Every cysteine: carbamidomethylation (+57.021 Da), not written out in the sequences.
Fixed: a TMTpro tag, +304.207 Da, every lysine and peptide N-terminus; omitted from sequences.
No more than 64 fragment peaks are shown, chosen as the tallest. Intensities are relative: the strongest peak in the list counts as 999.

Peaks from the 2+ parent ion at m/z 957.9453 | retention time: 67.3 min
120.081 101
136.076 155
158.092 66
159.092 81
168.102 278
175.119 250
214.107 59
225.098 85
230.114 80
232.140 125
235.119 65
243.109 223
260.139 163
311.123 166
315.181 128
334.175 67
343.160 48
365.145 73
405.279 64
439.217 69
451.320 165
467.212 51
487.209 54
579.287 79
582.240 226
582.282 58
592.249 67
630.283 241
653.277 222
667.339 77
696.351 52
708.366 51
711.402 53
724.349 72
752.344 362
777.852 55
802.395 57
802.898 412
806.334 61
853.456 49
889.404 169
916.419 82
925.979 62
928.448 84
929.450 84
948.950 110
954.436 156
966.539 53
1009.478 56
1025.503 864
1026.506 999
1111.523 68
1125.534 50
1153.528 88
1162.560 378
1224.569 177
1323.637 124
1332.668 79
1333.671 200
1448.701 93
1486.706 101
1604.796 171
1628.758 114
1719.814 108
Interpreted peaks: {"243.109": "y2", "1224.569": "b8", "954.436": "b5", "136.076": "immonium Y", "1323.637": "b9", "120.081": "immonium F", "1486.706": "b10", "1153.528": "b7", "225.098": "y2-H2O", "159.092": "immonium W", "592.249": "y4", "696.351": "b3", "1125.534": "a7"}
Ranked matches: {"FEDEEAQAVYWHS": "85%", "another sequence or form": "15%"}
Molecular formula: C81[13C]7H120N18[15N]2O28
Monoisotopic mass: 1913.8756 Da
Precursor error: +0.2 ppm
Intensity explained: 16%
Taxon: Mus musculus
Neutral mass: 1913.876 Da

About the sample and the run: The sample analysed here came from Mus musculus. Sample details: extract: streptavidin-enriched biotinylated proteins; fraction: fraction 2. Enzymatic digestion was performed using trypsin. Spectra were acquired by HCD fragmentation.